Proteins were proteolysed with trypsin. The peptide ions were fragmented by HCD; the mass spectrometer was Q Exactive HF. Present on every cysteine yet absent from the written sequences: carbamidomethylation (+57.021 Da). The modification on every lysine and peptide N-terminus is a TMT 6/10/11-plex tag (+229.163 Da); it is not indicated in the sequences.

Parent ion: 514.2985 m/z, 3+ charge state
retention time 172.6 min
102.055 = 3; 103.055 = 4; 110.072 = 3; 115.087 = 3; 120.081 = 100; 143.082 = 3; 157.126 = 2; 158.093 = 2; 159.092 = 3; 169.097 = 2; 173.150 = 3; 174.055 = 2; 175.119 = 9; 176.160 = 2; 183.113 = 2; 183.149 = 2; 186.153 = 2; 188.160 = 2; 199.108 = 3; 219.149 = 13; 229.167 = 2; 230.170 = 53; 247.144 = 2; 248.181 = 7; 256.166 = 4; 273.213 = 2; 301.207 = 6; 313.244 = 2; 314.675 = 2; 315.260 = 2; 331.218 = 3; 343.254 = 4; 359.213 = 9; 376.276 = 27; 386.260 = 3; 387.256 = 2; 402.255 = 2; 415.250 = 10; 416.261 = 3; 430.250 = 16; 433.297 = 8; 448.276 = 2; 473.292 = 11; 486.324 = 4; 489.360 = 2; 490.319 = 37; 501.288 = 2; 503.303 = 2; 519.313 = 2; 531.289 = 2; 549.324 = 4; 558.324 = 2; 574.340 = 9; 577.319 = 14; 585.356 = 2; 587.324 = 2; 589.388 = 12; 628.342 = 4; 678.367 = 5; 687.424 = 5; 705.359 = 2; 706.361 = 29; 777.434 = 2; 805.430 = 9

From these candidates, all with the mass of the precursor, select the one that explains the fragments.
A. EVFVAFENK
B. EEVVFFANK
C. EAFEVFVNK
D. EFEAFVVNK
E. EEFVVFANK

Best fit: C
Count the b and y ions that match: 3 for A, 4 for B, 8 for C, 5 for D and 3 for E.

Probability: 99%
Fragment ions: 102.055 imm. E | 120.081 imm. F | 219.149 int(VF-CO) | 230.170 intact tag | 247.144 int(VF) | 331.218 a1 | 359.213 b1 | 376.276 y1 | 402.255 a2 | 430.250 b2 | 473.292 y2-NH3 | 490.319 y2 | 549.324 a3 | 577.319 b3 | 589.388 y3 | 678.367 a4 | 706.361 b4 | 777.434 a5 | 805.430 b5